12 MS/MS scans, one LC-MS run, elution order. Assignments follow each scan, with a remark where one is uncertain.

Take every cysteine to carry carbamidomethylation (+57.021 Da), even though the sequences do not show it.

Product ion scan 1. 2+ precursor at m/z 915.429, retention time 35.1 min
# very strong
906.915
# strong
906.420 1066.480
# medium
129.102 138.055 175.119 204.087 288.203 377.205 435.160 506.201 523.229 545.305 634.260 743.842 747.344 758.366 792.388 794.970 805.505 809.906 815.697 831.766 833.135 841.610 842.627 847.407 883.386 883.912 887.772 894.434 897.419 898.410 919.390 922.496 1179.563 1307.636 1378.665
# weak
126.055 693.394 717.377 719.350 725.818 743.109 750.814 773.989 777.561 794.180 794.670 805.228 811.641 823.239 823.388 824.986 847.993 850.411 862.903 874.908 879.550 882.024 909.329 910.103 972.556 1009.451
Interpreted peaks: precursor-NH3 2+ = 906.915, precursor-H2O 2+ = 906.420, y9 = 1066.480, y7 = 894.434, y4 = 545.305, b6-NH3 = 634.260, y12 = 1378.665, y10 = 1179.563, b4-NH3 = 435.160, y11 = 1307.636, y2 = 288.203, b5-NH3 = 506.201, y1 = 175.119, b9-NH3 = 919.390, b5 = 523.229, y13 2+ = 758.366, b7-NH3 = 747.344, y8 = 1009.451, y6 = 823.388
Sequences that fit:
#1 QAS[+27.9949]HAQLGDAYDQEIR 80%
#2 [+27.9949]-QASHAQLGDAYDQEIR 10%

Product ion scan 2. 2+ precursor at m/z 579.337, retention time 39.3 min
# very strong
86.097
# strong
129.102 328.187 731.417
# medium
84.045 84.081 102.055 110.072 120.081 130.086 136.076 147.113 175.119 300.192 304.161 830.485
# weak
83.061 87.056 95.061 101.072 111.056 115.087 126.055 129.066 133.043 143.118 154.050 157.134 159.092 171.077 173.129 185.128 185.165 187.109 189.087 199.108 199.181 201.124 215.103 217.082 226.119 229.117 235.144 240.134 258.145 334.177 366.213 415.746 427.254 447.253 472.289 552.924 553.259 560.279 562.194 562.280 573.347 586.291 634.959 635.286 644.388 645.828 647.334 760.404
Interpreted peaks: imm. L/I = 86.097, y7 = 731.417, b3 = 328.187, y8 = 830.485, imm. K-NH3 = 84.081, y1 = 175.119, a3 = 300.192, y6 = 644.388, y5 = 573.347, b2 = 215.103, internal AG-CO = 101.072, y7 2+ = 366.213, b4 = 427.254, y8 2+ = 415.746, a2 = 187.109, y9 2+ = 472.289, imm. N = 87.056, internal VSA-H2O = 240.134, internal VSA = 258.145, internal AG = 129.066
Sequences that fit:
#1 [+27.9949]-SVLVSAGNVKR 70%
#2 S[+27.9949]VLVSAGNVKR 15%

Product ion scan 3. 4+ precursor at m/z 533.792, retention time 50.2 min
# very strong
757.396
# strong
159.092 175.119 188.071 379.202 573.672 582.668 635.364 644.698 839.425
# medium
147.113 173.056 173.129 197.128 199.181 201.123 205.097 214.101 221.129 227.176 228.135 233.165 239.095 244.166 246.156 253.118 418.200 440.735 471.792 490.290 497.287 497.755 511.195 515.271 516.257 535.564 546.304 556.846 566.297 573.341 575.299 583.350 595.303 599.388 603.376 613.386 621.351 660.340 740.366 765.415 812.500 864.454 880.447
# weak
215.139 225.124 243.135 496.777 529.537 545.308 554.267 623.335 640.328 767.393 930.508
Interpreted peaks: y6 = 757.396, y1 = 175.119, y6 2+ = 379.202, b10-H2O 2+ = 566.297, y6-NH3 = 740.366, y16 3+ = 621.351, b10 2+ = 575.299, y4 = 546.304, y3 = 418.200, y5 = 660.340, b2-H2O = 253.118, b11-NH3 2+ = 623.335, precursor-NH3 4+ = 529.537, a2 = 243.135, b7-H2O = 767.393
Sequences that fit:
#1 [+42.0106]-LDSGKELHINLIPNKQDR 35%

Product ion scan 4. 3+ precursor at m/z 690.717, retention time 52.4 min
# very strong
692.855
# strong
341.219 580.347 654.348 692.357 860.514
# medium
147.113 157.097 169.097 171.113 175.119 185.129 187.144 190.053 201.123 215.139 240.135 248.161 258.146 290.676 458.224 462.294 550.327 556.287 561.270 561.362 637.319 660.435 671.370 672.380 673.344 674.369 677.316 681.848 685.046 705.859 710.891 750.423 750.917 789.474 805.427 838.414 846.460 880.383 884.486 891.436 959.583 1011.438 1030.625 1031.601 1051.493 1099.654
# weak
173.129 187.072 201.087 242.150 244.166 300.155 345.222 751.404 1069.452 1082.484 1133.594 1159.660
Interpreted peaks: y8 = 860.514, b6 = 654.348, y1 = 147.113, y2 = 248.161, y7 = 789.474, b1 = 171.113, y4 = 462.294, y9 = 959.583, precursor-NH3 3+ = 685.046, y10 = 1030.625, b10 2+ = 556.287, b16-H2O 2+ = 846.460, b4 = 458.224, y5 = 561.362, b13 2+ = 705.859, y6 = 660.435, b6-NH3 = 637.319, internal EAV = 300.155, b2 = 242.150, y11 = 1159.660
Sequences that fit:
#1 [+42.0106]-KAESPVKEEAVAEVVTITK 90%

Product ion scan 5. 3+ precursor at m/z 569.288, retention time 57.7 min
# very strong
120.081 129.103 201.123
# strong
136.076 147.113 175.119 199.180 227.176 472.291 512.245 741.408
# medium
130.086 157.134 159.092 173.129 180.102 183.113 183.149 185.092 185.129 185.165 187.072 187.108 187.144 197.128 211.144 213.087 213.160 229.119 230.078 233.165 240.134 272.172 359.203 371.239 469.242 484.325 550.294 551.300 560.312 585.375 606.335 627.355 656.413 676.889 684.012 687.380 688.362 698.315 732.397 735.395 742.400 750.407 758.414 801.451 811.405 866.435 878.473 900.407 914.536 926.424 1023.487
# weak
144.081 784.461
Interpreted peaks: y1 = 175.119, b5-H2O = 512.245, y4 = 472.291, a2 = 185.165, y5 = 585.375, y3 = 359.203, y6 = 656.413, b2 = 213.160, y3 2+ = 180.102, y2 = 272.172, y7 = 784.461
Sequences that fit:
#1 IVMGEETCQALLSPR via the M+2 peak 99%

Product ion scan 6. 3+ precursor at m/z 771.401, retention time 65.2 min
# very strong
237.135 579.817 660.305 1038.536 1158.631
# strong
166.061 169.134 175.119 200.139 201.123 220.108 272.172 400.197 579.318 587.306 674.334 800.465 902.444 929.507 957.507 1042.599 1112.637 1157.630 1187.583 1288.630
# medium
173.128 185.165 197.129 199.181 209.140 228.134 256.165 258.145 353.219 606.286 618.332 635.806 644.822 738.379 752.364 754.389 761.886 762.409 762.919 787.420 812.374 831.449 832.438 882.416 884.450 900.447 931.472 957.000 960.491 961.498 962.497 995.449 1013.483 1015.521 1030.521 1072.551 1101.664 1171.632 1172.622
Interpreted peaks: b2 = 237.135, y17 2+ = 1038.536, y8 = 929.507, y1 = 175.119, b3 = 400.197, y7 = 800.465, y9 = 1042.599, y16 2+ iso1 = 957.507, y10 = 1171.632, y18 3+ = 738.379, b10 2+ = 635.806, b8-H2O = 995.449, y16 2+ = 957.000, a2 = 209.140, b6-H2O = 752.364, b8 = 1013.483
Sequences that fit:
#1 VHYLEQQN[+0.9840]KEIEAEIQALR 65%
#2 VHYLEQQ[+0.9840]NKEIEAEIQALR 15%
#3 VHYLEQ[+0.9840]QNKEIEAEIQALR 15%

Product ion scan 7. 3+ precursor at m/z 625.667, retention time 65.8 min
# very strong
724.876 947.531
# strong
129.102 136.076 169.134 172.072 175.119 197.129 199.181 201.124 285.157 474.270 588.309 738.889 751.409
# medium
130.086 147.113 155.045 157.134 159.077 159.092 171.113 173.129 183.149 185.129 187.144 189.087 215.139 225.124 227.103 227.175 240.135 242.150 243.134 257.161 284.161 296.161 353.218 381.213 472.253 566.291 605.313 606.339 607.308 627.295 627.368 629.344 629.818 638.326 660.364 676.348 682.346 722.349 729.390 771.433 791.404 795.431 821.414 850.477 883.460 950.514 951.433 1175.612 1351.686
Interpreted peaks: y13 2+ = 724.876, y1-H2O = 129.102, imm. Y = 136.076, b14-H2O 2+ = 738.889, b3-H2O = 296.161, y12 2+ = 676.348, y1 = 147.113, a2 = 215.139, b2-H2O = 225.124, y1-NH3 = 130.086, b2 = 243.134, y7 = 883.460, b15 2+ = 791.404, y3 = 381.213, internal PPEGGK = 566.291, y12 = 1351.686
Sequences that fit:
#1 [+42.0106]-LSALPPEGGKPYLESFK 35%

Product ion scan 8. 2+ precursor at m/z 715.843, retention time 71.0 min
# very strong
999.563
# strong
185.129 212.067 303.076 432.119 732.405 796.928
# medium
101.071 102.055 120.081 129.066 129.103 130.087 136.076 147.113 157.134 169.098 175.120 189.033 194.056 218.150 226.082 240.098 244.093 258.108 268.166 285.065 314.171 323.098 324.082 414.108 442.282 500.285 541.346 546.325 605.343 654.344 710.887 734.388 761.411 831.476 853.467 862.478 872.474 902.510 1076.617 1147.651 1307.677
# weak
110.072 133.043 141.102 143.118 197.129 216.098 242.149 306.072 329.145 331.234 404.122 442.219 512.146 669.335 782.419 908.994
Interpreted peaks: y9 = 999.563, y6 = 732.405, b2 = 303.076, b3 = 432.119, y5 = 546.325, y1-H2O = 129.103, y7 = 831.476, y1 = 147.113, b3-H2O = 414.108, y9 2+ = 500.285, internal PAV = 268.166, b1 = 189.033, y2 = 218.150, y8 = 902.510, b2-H2O = 285.065, imm. E = 102.055, y1-NH3 = 130.087, imm. Q = 101.071, y3 = 331.234, b4-NH3 = 512.146, imm. C(cam) = 133.043, a3 = 404.122, internal PAVWSQ = 669.335
Sequences that fit:
#1 [+27.9949]-CNEPAVWSQLAK 90%

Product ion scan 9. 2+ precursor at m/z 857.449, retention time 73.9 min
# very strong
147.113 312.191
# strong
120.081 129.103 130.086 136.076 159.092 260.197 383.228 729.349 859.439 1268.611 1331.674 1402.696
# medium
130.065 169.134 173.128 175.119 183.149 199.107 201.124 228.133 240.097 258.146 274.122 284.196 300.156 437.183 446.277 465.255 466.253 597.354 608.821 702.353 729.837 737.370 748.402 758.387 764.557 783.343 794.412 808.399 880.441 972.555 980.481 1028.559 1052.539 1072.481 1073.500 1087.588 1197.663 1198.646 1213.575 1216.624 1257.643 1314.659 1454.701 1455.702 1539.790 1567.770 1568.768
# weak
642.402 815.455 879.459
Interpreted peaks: b3 = 312.191, y1 = 147.113, y1-H2O = 129.103, y12 = 1402.696, imm. W = 159.092, y11 = 1331.674, y2 = 260.197, y1-NH3 = 130.086, b12 = 1268.611, b4 = 383.228, a3 = 284.196, internal LAD = 300.156, y10 = 1216.624, b10 = 1072.481, y10 2+ = 608.821, y8 = 972.555, b13 iso1 = 1455.702, b2 = 199.107, b13 = 1454.701, y13 2+ = 758.387, y9 = 1087.588, y3 = 446.277, b14 = 1567.770, y5 = 642.402
Sequences that fit:
#1 [+27.9949]-GILADEDSSRPVWLK 85%

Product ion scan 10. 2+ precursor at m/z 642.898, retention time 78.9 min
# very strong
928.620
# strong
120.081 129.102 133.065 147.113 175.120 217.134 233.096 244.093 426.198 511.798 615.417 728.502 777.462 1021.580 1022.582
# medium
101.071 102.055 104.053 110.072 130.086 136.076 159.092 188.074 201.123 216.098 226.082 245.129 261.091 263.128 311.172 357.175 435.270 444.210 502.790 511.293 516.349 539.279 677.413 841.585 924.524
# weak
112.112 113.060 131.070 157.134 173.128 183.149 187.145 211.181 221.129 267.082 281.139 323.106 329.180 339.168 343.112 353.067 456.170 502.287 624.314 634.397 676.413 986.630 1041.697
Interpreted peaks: y9 = 928.620, b2 = 244.093, y1-H2O = 129.102, b4-H2O = 426.198, y1 = 147.113, y7 = 728.502, y6 = 615.417, y5 = 516.349, b2-H2O = 226.082, b3 = 357.175, b4 = 444.210, y1-NH3 = 130.086, a2 = 216.098, y8 = 841.585, b5-H2O = 539.279, b3-H2O = 339.168, a3 = 329.180, y10 = 1041.697
Sequences that fit:
#1 [+27.9949]-NTISLLVAGLKK 75%
#2 NT[+27.9949]ISLLVAGLKK 10%

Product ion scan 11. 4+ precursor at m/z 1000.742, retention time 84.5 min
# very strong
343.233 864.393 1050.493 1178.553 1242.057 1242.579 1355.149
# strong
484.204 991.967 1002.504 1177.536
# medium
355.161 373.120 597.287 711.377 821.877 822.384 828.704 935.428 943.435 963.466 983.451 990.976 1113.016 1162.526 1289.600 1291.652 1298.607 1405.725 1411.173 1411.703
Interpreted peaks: y9 = 1050.493, b22 2+ = 1242.057, y10 = 1178.553, y7 = 864.393, b24 2+ = 1355.149, y3 = 343.233, b21 2+ = 1177.536, b23 2+ = 1298.607, b25 2+ = 1411.703, y8 = 963.466, b15 2+ iso1 = 822.384, y11 = 1291.652, b23-H2O 2+ = 1289.600, b17 2+ = 943.435, b18-H2O 2+ = 990.976, b20 2+ = 1113.016, b15 2+ = 821.877
Sequences that fit:
#1 EKEERGEAVDEGEIAENLPEQ[+0.9840]EILIQSVCETMVPK 65%
#2 EKEERGEAVDEGEIAEN[+0.9840]LPEQEILIQSVCETMVPK 20%

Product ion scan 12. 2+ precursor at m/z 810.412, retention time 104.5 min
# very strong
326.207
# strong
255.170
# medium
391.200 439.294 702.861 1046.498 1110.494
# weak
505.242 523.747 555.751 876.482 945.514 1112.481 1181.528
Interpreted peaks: b3 = 326.207, b2 = 255.170, y9 = 1110.494, b4 = 439.294, y9-CH4SO = 1046.498, y3 = 391.200, y10 = 1181.528, y9 2+ = 555.751, y4 = 505.242
Sequences that fit:
#1 [+27.9949]-ILALAPTFEMNPM[+15.9949]K 40%

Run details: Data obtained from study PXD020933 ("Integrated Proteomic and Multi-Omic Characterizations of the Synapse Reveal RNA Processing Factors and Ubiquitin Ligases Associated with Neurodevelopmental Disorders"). The study's record names Homo sapiens and Mus musculus. The study maps the composition of the excitatory synapse by proteomics of postsynaptic density (PSD) preparations from human iPSC-derived induced neurons and third-trimester fetal human cortex. It also maps the interactors of the neurodevelopmental disorder proteins CUL3 and DDX3X by immunoprecipitation from adult mouse cortex, with IgG as control. Sample conditions: strain: hiPSC-derived induced neurons; material: induced neurons; time: 3 weeks; extract: postsynaptic density fraction. Cleavage enzyme: trypsin. Data were collected with HCD fragmentation on Q Exactive.